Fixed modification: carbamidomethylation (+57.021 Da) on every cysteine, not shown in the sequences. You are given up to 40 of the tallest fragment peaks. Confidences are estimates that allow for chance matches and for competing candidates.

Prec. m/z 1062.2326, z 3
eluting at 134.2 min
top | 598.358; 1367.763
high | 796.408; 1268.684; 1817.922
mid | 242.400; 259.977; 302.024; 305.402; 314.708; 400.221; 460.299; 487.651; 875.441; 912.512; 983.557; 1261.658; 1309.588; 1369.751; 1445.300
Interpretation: REAESLLLAGVEVPEPVFFCTIEPPSVAK
Assignment confidence: fairly high
Not ruled out: none
Formula: C145H230N34O44S
Theoretical neutral mass: 3183.6526 Da
Error: +7.3 ppm
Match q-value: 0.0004
Protein match: Ribosome-releasing factor 2, mitochondrial (Gfm2, Q8R2Q4)
Observed mass: 3183.676 Da
Stretches of unproven order: R1-L7, G10-E12, P14-E15, P16-E23, P24-K29
Identified fragments: 598.358 -> y6+, 1367.763 -> b13+, 1268.684 -> b12+, 1817.922 -> y16+, 796.408 -> y14++, 400.221 -> b7++, 983.557 -> b9+, 912.512 -> b8+

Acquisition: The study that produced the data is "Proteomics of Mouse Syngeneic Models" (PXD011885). This sample is of Mus musculus origin. The digest was prepared with trypsin. Mass spectrometer Q Exactive, fragmentation HCD.